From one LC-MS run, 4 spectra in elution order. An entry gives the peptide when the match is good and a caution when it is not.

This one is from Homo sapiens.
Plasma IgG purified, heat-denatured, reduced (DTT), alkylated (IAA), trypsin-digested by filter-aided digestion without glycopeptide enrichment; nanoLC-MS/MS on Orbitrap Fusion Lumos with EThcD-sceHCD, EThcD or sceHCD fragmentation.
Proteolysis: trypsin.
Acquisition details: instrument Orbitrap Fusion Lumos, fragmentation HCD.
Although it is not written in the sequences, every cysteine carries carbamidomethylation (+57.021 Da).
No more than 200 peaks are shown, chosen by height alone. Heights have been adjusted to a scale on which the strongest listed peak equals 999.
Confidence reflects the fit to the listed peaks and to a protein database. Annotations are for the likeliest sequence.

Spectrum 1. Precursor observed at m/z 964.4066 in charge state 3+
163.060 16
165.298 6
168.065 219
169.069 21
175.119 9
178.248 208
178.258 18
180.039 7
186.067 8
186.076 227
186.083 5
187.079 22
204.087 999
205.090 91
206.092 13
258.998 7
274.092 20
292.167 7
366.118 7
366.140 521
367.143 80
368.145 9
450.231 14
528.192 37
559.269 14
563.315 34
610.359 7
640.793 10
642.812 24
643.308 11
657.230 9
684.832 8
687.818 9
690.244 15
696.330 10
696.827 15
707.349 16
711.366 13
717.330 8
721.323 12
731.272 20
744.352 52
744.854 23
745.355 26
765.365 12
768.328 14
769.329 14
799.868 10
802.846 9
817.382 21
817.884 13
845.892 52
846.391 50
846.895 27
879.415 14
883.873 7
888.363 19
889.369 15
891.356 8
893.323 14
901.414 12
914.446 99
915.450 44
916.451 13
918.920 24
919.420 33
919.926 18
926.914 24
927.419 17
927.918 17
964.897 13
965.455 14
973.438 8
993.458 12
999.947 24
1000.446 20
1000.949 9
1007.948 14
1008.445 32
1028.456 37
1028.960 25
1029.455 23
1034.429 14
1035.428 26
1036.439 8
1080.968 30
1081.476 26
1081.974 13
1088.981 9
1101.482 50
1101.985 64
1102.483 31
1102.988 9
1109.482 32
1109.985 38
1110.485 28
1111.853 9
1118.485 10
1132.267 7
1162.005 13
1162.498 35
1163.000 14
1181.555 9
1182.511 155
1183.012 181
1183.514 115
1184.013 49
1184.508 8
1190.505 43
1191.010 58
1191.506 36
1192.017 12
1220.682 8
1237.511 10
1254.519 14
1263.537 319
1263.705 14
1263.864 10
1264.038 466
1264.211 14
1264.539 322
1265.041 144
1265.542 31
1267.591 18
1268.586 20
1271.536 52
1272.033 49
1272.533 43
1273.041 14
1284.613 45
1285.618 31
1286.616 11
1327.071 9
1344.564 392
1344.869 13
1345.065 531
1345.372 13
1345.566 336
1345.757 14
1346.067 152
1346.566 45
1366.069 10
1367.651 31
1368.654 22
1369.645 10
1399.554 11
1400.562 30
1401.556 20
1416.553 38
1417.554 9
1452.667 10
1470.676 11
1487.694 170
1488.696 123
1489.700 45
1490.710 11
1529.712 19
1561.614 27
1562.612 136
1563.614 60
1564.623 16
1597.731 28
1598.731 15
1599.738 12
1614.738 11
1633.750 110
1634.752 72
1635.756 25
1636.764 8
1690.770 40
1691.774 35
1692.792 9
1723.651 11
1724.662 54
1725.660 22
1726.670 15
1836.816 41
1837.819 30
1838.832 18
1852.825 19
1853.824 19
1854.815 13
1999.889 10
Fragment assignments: 450.231 y4 | 563.315 y5 | 765.365 y7 | 879.415 y8 | 993.458 y9 | 817.382 b7-H2O | 168.065 oxonium HexNAc-2H2O | 186.076 oxonium HexNAc-H2O | 204.087 oxonium HexNAc | 366.140 oxonium HexHexNAc | 528.192 oxonium Hex2HexNAc | 642.812 Y0(2+) | 744.352 Y1(2+) | 845.892 Y2(2+) | 918.920 Y2+Fuc(2+) | 926.914 Y3(2+) | 1007.948 Y4(2+) | 1284.613 Y0 | 1487.694 Y1 | 1633.750 Y1+Fuc | 1690.770 Y2 | 1836.816 Y2+Fuc | 1852.825 Y3 | 169.069 oxonium HexNAc-2H2O+i | 187.079 oxonium HexNAc-H2O+i | 205.090 oxonium HexNAc+i | 206.092 oxonium HexNAc+2i | 367.143 oxonium HexHexNAc+i | 368.145 oxonium HexHexNAc+2i | 643.308 Y0(2+)+i | 744.854 Y1(2+)+i | 745.355 Y1(2+)+2i | 846.391 Y2(2+)+i | 846.895 Y2(2+)+2i | 919.420 Y2+Fuc(2+)+i | 919.926 Y2+Fuc(2+)+2i | 927.419 Y3(2+)+i | 927.918 Y3(2+)+2i | 1008.445 Y4(2+)+i | 1285.618 Y0+i | 1286.616 Y0+2i | 1488.696 Y1+i | 1489.700 Y1+2i | 1490.710 Y1+3i | 1634.752 Y1+Fuc+i | 1635.756 Y1+Fuc+2i | 1636.764 Y1+Fuc+3i | 1691.774 Y2+i | 1692.792 Y2+2i | 1837.819 Y2+Fuc+i | 1838.832 Y2+Fuc+2i | 1853.824 Y3+i | 1854.815 Y3+2i
Suggested sequence: YKN[Glycan:HexNAc4Hex4Fuc1]NSDISSTR - probable
Protein: Immunoglobulin heavy constant mu (IGHM, P01871)
Taxon: Homo sapiens

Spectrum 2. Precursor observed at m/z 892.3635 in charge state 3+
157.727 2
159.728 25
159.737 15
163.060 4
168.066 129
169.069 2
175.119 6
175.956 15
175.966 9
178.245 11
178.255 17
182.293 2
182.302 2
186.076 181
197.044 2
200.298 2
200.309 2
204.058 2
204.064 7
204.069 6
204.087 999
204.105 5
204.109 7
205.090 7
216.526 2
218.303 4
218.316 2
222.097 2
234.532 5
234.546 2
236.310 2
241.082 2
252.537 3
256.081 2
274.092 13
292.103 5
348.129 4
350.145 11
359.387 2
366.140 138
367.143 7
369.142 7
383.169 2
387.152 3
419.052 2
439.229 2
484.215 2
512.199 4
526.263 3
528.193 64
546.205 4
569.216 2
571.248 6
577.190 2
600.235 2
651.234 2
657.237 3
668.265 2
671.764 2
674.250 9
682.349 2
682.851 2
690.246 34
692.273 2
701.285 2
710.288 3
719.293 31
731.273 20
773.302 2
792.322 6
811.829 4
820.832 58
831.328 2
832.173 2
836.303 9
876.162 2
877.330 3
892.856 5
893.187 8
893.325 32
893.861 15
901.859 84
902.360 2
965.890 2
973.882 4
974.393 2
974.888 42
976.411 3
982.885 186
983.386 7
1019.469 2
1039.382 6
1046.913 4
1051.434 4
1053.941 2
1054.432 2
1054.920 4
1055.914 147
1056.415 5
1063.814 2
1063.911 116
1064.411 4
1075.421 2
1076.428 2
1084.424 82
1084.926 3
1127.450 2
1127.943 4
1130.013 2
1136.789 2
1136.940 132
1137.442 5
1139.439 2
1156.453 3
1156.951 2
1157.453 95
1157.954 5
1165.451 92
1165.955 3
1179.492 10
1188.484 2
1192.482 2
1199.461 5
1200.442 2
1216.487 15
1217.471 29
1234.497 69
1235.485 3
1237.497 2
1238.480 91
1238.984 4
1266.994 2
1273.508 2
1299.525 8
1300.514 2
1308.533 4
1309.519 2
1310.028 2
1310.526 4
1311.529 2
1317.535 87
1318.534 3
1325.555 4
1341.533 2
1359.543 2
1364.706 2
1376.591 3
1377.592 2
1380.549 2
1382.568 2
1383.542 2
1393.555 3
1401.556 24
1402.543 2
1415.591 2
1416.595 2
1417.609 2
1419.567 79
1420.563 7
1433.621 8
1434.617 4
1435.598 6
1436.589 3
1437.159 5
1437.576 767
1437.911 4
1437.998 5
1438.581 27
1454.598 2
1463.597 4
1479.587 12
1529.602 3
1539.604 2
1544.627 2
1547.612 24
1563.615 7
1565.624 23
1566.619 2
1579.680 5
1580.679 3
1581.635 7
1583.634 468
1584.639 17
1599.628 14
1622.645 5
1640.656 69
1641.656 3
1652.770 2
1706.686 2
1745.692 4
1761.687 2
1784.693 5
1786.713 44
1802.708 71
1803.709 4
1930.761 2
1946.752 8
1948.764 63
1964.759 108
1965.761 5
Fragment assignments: no assignments
Suggested sequence: unidentified

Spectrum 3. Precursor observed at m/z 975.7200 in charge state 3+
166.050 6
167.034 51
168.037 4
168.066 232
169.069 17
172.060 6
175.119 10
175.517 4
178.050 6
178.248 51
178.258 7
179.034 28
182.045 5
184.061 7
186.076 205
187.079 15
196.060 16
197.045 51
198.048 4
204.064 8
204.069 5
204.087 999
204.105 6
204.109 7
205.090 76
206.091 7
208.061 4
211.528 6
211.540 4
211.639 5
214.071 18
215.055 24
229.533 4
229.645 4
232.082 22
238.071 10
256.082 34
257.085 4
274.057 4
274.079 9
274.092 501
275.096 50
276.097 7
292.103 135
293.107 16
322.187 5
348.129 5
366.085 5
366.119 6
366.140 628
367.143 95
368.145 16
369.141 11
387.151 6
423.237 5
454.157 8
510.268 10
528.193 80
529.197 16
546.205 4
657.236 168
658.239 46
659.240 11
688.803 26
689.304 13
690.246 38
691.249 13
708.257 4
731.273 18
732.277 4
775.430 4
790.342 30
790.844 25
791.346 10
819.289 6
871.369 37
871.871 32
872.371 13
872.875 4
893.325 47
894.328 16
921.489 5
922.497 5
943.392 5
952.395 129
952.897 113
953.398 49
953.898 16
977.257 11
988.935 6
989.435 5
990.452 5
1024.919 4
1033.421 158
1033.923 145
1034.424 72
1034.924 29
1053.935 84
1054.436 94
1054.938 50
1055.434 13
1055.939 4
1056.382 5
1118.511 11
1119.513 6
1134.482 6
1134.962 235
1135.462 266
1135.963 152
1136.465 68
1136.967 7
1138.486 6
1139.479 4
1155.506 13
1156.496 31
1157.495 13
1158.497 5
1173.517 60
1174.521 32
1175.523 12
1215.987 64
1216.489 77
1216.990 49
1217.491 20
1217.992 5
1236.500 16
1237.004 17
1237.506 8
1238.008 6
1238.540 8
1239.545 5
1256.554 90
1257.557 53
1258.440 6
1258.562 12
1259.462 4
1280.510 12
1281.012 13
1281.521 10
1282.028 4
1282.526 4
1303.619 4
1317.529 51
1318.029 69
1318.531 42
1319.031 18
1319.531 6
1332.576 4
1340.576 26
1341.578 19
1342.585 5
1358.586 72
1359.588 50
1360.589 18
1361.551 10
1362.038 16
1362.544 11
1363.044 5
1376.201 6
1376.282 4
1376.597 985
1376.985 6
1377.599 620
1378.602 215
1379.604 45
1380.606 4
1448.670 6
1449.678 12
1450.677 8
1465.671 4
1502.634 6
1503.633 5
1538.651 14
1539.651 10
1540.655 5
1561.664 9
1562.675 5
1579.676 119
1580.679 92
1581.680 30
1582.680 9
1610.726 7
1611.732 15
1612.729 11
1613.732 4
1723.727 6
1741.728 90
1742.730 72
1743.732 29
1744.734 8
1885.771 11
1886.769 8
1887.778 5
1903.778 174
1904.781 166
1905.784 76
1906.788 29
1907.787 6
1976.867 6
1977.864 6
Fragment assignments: no assignments
Suggested sequence: none found

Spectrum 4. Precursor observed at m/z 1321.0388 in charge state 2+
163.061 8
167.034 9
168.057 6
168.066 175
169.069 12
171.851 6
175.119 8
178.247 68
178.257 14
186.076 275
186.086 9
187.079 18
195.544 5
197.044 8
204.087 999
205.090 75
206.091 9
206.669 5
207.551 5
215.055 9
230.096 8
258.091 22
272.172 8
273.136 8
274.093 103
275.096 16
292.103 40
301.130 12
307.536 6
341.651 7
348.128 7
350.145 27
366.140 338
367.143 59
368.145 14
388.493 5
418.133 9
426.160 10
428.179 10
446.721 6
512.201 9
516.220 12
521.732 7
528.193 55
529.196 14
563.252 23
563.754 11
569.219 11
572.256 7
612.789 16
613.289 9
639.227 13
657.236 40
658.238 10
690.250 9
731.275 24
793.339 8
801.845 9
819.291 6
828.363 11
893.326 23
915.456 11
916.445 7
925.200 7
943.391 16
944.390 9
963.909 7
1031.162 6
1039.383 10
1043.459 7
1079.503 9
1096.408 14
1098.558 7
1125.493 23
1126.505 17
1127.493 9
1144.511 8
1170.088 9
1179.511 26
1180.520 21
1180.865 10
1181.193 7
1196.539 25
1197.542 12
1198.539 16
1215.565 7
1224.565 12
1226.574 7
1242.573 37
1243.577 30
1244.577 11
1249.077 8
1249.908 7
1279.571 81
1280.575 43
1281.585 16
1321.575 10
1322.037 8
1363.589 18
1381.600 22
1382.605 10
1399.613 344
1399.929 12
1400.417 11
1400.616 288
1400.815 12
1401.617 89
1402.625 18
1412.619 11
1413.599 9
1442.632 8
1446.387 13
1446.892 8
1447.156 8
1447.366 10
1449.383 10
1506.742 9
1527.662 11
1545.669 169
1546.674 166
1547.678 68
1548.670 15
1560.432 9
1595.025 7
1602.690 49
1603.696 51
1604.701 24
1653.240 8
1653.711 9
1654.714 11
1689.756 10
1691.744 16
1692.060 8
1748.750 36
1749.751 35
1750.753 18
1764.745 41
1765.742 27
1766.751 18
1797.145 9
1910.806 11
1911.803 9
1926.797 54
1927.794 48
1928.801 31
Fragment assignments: no assignments
Suggested sequence: unassigned